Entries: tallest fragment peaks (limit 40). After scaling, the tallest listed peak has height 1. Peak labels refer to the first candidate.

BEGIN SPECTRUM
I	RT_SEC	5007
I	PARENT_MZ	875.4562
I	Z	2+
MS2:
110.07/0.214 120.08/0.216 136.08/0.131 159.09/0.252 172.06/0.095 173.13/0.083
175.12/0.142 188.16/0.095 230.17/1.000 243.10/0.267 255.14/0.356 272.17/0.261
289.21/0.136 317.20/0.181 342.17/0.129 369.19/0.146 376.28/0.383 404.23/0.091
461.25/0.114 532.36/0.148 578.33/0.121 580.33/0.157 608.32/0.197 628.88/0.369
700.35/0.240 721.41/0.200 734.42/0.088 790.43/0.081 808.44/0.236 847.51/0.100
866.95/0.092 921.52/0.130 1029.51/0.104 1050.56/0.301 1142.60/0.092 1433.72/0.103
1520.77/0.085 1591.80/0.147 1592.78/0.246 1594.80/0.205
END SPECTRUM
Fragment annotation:
intact tag 230.17
y2-NH3 255.14
b8 1050.56
y2 272.17
Imm-W 159.09
y5 700.35
b6 808.44
Imm-F 120.08
b5 721.41
b4 608.32
b1 317.20
a4 580.33
y3-NH3 369.19
y1 175.12
a1 289.21
b7 921.52
b3 461.25
y8 1029.51
y12 1433.72
prec-NH3 2+ 866.95
y9 1142.60
b2 404.23
b6-H2O 790.43
Top candidate: [TMT6plex]-SSGFLSIEWQNPR, probability 99%
Modified residues: a TMT 6/10/11-plex tag on the N-terminus
Elemental formula: C76[13C]4H121N20[15N]O23
Error: -4.0 ppm
Measured neutral mass: 1748.898 Da
Stretches of unproven order: W9-N11

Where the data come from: Species sampled: Bos taurus. Protease used: trypsin. The instrument used was Q Exactive Plus.